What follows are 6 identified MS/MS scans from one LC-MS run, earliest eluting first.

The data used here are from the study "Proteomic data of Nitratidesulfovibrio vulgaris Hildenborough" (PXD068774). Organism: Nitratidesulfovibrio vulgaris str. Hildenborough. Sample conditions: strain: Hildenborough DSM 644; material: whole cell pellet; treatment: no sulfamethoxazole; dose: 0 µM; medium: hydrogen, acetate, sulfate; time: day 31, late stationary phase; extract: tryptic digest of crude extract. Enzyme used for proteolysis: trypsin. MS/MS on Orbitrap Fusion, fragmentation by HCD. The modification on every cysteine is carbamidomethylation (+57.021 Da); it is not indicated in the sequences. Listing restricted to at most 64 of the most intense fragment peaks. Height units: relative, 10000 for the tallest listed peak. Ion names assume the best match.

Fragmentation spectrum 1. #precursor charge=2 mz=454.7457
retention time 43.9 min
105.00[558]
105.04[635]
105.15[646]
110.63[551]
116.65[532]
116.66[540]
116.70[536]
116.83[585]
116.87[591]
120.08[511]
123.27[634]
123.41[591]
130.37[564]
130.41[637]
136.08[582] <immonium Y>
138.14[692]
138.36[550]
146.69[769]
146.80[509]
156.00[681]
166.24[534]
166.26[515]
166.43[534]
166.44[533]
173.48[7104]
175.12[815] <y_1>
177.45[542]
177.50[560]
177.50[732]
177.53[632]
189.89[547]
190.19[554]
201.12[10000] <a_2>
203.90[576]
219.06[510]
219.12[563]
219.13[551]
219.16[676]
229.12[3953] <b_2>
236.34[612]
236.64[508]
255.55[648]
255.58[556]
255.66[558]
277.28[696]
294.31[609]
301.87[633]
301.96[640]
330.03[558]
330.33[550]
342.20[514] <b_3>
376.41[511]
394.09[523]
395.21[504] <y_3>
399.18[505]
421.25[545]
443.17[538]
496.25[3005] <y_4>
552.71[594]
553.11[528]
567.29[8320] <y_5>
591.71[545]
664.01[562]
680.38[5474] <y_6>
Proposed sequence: DLLATYGR (0.99)
Mods: none

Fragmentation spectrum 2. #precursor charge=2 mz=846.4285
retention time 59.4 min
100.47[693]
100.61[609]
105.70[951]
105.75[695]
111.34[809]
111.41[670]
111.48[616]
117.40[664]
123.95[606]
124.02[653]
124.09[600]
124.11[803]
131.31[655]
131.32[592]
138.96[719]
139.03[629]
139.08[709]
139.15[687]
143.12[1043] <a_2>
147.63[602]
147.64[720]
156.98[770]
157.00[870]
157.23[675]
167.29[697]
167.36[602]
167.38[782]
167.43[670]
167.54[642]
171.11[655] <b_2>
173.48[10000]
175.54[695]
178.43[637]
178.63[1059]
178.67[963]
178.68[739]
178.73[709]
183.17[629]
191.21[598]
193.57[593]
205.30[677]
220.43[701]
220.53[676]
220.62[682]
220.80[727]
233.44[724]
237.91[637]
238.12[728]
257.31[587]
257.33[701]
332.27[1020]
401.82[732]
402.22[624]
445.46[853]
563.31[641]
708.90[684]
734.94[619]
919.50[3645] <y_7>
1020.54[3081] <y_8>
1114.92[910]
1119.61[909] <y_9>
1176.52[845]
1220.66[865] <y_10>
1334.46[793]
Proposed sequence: AVEDGTVTPLLYEER (0.90)
Mods: none

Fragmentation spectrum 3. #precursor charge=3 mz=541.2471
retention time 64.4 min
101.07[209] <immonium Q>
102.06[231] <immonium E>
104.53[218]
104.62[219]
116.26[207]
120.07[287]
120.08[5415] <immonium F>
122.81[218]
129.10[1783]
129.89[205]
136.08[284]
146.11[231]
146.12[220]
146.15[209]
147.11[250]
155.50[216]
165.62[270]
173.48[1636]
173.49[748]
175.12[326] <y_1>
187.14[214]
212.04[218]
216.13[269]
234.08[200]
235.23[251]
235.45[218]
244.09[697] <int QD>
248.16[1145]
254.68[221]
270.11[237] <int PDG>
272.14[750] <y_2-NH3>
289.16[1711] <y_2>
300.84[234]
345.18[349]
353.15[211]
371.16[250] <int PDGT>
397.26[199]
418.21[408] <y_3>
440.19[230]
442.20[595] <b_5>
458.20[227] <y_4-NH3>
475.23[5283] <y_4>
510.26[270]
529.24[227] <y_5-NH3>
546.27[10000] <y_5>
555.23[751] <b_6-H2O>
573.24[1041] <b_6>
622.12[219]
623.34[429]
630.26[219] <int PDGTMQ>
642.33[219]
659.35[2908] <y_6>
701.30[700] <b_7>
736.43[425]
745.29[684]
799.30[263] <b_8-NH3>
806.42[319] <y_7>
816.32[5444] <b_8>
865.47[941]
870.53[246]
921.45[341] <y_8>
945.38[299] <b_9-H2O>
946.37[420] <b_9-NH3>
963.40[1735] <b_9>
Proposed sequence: APDGTMQDFLAGENR (0.99)
Mods: none

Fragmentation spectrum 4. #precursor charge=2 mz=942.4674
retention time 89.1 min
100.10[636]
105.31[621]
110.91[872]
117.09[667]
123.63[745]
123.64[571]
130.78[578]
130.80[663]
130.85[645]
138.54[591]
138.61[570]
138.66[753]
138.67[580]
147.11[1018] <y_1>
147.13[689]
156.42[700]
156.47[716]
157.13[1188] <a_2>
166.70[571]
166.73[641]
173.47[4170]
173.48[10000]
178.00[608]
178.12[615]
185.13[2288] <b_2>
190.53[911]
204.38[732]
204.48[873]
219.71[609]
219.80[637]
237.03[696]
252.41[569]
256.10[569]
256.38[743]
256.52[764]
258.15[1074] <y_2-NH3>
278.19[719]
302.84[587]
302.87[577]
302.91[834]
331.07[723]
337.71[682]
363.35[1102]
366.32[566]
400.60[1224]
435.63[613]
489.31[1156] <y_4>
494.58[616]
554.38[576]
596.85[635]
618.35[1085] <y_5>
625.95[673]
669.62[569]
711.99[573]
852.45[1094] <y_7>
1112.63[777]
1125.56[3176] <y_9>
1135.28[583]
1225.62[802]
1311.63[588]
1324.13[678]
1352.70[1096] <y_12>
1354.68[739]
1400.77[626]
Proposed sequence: ALMDTGAVCIAYETIQK (0.90)
Mods: only the fixed ones

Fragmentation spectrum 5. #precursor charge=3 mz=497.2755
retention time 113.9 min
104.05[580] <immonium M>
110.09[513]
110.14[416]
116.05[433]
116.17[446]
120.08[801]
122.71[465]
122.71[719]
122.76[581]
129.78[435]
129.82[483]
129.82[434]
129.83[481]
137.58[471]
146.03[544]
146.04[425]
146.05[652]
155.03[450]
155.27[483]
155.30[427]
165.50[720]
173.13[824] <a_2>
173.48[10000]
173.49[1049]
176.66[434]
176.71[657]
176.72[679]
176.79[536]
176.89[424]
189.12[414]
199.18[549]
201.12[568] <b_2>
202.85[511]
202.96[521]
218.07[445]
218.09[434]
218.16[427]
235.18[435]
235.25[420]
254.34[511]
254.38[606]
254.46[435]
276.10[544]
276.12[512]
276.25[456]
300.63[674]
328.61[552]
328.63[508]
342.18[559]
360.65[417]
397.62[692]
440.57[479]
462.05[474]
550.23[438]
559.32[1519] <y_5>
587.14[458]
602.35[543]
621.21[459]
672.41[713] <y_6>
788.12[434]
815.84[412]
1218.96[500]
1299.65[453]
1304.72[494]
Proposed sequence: TVILMEMINNIAK (0.90)
Mods: none

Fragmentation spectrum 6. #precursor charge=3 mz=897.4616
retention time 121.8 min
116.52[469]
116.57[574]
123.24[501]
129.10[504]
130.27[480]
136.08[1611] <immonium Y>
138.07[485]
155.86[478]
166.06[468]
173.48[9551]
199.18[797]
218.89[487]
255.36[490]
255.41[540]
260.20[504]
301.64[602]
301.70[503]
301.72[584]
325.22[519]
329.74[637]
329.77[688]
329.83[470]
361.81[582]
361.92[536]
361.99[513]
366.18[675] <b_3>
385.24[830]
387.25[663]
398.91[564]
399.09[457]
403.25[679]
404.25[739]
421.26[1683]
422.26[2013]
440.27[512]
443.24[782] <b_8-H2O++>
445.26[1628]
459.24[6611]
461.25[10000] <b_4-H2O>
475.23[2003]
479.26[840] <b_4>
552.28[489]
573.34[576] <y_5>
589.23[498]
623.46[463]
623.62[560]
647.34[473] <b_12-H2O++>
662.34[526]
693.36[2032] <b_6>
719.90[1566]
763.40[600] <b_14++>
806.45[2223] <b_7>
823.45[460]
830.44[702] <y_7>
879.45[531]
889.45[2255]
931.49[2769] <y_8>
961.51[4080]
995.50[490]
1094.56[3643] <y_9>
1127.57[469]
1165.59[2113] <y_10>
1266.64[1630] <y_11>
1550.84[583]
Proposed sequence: DIHIVDLPGTYSLTAYTQEEVVAR (0.90)
Mods: none